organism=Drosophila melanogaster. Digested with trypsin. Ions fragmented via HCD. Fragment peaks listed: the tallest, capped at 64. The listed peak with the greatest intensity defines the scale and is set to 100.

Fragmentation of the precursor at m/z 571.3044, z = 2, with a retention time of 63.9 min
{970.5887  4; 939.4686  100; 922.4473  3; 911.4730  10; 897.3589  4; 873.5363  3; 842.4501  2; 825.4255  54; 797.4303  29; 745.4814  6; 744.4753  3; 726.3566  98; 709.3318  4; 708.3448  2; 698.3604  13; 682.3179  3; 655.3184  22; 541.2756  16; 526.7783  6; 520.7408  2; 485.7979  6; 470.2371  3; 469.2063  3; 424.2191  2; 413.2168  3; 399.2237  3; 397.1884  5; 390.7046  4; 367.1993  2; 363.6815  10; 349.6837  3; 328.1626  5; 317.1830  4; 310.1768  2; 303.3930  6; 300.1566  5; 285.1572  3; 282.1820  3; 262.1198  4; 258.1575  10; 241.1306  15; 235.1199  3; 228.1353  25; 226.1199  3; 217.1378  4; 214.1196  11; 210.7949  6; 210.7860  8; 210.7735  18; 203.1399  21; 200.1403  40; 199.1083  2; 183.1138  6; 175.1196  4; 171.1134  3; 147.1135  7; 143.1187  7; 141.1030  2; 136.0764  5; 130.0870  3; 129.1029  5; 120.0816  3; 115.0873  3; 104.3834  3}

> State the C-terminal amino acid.
Alanine, written A.

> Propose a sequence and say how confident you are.
TRPADNAVNLA
P(correct): 99%
Alternative assignments: none in contention

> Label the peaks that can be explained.
y2 (203.1399), y3 (317.1830), b2 (258.1575), b5 (541.2756), b6 (655.3184), b6^2+ (328.1626), b7 (726.3566), b7^2+ (363.6815), b8 (825.4255), b8^2+ (413.2168), b9 (939.4686), b9^2+ (470.2371), b10^2+ (526.7783), y3-17 (300.1566), y4-17 (399.2237), b2-17 (241.1306), b7-18 (708.3448), b7-17 (709.3318), b9-17 (922.4473), a7 (698.3604), a8 (797.4303), a9 (911.4730), internal AV-28 (143.1187), internal AV (171.1134), internal NL-28 (200.1403), internal VN (214.1196), internal NL (228.1353), internal NAV (285.1572), internal PADNA (469.2063)